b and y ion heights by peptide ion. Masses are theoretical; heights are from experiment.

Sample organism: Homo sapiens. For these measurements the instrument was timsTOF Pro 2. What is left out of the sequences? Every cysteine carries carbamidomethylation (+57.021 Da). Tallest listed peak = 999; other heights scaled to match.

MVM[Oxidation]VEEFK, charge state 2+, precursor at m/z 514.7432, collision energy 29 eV
231.116 / 697 b2
294.181 / 329 y2
378.152 / 631 b3
423.224 / 592 y3
477.220 / 263 b4
552.266 / 933 y4
606.263 / 145 b5
651.335 / 789 y5
735.305 / 618 b6
798.370 / 999 y6
897.439 / 460 y7

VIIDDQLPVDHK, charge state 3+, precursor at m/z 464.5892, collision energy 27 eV
213.160 / 234 b2
284.172 / 205 y2
298.164 / 444 y5++
326.244 / 64 b3
399.199 / 310 y3
441.271 / 286 b4
498.267 / 251 y4
533.762 / 345 y9++
556.298 / 129 b5
595.320 / 999 y5
684.356 / 123 b6
708.404 / 58 y6
836.462 / 58 y7
951.489 / 129 y8
1066.516 / 245 y9

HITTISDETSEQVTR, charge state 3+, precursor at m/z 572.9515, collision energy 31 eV
251.150 / 999 b2
327.184 / 454 b6++
352.198 / 107 b3
375.235 / 305 y3
410.712 / 363 y7++
449.219 / 215 b8++
453.246 / 859 b4
475.233 / 256 y8++
499.743 / 330 b9++
503.294 / 570 y4
566.330 / 627 b5
632.336 / 826 y5
653.362 / 206 b6
683.328 / 91 y12++
719.368 / 925 y6
768.389 / 776 b7
820.416 / 809 y7
897.431 / 454 b8
949.458 / 305 y8
998.479 / 173 b9
1151.517 / 190 y10

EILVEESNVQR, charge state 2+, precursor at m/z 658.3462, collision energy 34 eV
243.134 / 353 b2
303.178 / 153 y2
356.218 / 487 b3
402.246 / 195 y3
455.286 / 248 b4
516.289 / 142 y4
584.329 / 95 b5
603.321 / 481 y5
732.363 / 640 y6
861.406 / 999 y7
914.447 / 33 b8
960.474 / 440 y8
1073.559 / 314 y9

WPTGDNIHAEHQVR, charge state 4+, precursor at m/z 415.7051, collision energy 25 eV
402.246 / 461 y3
438.725 / 626 y7++
495.267 / 604 y8++
539.305 / 593 y4
638.313 / 538 y11++
668.347 / 318 y5
671.278 / 110 b6
688.837 / 999 y12++
693.813 / 483 b12++
739.385 / 483 y6
876.443 / 154 y7
989.528 / 351 y8

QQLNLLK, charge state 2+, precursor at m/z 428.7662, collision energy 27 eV
257.124 / 879 b2
260.197 / 758 y2
370.208 / 999 b3
373.281 / 396 y3
487.324 / 792 y4
597.336 / 758 b5
600.408 / 603 y5

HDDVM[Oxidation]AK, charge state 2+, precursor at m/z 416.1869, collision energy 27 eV
365.185 / 185 y3
368.120 / 888 b3
467.188 / 999 b4
579.281 / 185 y5
614.224 / 204 b5
694.308 / 389 y6